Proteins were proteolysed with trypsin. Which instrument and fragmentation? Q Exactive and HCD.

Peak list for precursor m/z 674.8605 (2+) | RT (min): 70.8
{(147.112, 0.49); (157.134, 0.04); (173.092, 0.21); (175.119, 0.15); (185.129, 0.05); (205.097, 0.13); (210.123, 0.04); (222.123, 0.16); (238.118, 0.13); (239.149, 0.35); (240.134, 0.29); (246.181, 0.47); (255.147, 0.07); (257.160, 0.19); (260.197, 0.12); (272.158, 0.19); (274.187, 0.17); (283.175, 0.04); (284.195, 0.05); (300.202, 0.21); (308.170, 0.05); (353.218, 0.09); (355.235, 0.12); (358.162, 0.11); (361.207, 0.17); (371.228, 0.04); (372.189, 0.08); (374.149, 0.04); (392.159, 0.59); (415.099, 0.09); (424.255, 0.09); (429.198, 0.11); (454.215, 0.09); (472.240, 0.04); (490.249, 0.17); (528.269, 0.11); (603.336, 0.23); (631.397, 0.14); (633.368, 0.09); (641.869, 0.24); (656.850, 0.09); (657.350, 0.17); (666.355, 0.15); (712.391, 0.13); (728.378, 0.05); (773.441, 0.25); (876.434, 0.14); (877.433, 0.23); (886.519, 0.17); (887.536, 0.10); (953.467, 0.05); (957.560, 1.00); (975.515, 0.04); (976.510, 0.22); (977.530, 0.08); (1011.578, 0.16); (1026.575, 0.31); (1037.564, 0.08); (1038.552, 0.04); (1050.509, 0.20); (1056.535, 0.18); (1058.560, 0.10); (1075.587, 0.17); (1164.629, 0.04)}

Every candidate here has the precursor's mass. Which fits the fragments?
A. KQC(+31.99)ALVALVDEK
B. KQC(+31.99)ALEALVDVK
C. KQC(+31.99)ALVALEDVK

The answer is C.

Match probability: 90%
Annotated peaks: [(147.112, "y1 +K"), (246.181, "y2 +V"), (361.207, "y3 +D"), (490.249, "y4 +E"), (603.336, "y5 +L"), (773.441, "y7 +VA"), (886.519, "y8 +L"), (957.560, "y9 +A"), (257.160, "b2 +KQ"), (392.159, "b3 +C(+31.99)"), (472.240, "y4-H2O"), (239.149, "b2-H2O"), (240.134, "b2-NH3"), (374.149, "b3-H2O"), (728.378, "b7-H2O"), (157.134, "int AL-CO"), (185.129, "int AL"), (284.195, "int ALV"), (355.235, "int ALVA"), (358.162, "int LED"), (429.198, "int ALED")]